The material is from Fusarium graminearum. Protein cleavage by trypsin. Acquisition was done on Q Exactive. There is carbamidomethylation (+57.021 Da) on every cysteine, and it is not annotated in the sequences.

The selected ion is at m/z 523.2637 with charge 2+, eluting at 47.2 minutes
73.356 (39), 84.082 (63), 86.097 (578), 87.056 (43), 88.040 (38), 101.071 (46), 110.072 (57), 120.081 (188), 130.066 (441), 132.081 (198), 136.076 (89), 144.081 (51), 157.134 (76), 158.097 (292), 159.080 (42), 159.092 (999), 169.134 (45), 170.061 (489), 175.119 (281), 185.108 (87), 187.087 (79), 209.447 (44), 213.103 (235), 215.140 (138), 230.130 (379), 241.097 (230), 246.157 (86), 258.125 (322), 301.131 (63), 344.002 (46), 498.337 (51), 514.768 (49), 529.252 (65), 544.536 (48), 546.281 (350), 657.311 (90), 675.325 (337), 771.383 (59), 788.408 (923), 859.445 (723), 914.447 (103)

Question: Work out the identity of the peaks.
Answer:
175.119 → y1 +R
246.157 → y2 +A
546.281 → y4 +NW
675.325 → y5 +E
788.408 → y6 +L
859.445 → y7 +A
258.125 → b2 +WA
529.252 → y4-NH3
657.311 → y5-H2O
771.383 → y6-NH3
230.130 → a2
301.131 → int NW
86.097 → imm. L/I
87.056 → imm. N
159.092 → imm. W

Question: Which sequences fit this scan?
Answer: WALENWAR (prob. 99%)

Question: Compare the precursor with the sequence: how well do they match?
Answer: Since the calculated m/z is 523.2643, the error works out to -1.2 ppm.